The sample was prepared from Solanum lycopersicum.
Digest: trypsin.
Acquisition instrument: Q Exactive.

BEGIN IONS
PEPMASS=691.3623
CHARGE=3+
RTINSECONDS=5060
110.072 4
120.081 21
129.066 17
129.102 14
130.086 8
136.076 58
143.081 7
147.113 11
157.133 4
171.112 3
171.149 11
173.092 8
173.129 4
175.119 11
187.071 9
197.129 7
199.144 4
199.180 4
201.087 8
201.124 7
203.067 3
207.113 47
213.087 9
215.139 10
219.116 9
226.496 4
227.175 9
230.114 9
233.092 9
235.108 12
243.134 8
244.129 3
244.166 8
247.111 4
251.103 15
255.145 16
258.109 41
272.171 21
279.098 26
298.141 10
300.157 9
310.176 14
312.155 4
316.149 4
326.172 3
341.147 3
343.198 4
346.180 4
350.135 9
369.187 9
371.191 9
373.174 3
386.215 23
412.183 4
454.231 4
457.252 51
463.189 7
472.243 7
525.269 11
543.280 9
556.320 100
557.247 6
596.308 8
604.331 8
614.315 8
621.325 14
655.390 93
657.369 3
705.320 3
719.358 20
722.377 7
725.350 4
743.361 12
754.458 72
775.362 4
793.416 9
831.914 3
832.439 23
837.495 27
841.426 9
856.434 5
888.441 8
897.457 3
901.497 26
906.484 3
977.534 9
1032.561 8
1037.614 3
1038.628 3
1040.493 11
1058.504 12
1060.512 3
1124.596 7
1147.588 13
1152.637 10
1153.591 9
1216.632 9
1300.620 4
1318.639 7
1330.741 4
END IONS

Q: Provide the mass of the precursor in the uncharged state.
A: Computed: 2071.065 Da. Method: (m/z − 1.00728) × 3.

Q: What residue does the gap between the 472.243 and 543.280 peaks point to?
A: Spacing 71.037 -> alanine (A), residue mass 71.037.

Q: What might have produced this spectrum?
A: AGELTAAELDSLM(ox)VVVANPR
Certainty: near certain, 99%

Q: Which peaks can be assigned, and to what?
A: y(5) at 556.32; y(6) at 655.39; y(7) at 754.46; y(4) at 457.25; b(3) at 258.11; y(8)-CH4SO at 837.50; y(8) at 901.50; y(3) at 386.22; y(2) at 272.17; b(2) at 129.07; y(2)-NH3 at 255.15; b(11) at 1058.50; b(8) at 743.36; b(6)-H2O at 525.27; y(1) at 175.12; int. VV-CO at 171.15; b(11)-H2O at 1040.49; int. LDS-H2O at 298.14; y(11)-CH4SO at 1152.64; int. LT at 215.14; b(6) at 543.28; int. M(ox)V-CO at 219.12; y(3)-NH3 at 369.19; b(4) at 371.19; int. GE at 187.07; y(11) at 1216.63; int. GEL at 300.16; a(3) at 230.11; int. AE at 201.09; int. TA at 173.09; b(7)-H2O at 596.31; int. EL at 243.13; b(7) at 614.32; int. LT-H2O at 197.13; b(5) at 472.24; int. DSLM(ox) at 463.19; int. SL at 201.12; int. AA at 143.08; b(9) at 856.43; a(4) at 343.20; b(5)-H2O at 454.23; b(13)-H2O at 1300.62; int. M(ox)VV at 346.18; int. M(ox)V at 247.11; b(8)-H2O at 725.35; int. LDS at 316.15; int. SL-CO at 173.13; int. VV at 199.14; int. VA at 171.11; int. DS at 203.07; int. TAA at 244.13; int. TAAE at 373.17; y(10)-CH4SO at 1037.61

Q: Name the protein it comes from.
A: 40S ribosomal protein S18 (A0A3Q7H2N5), residues 97 to 116 (other genes whose proteins hold it: 1).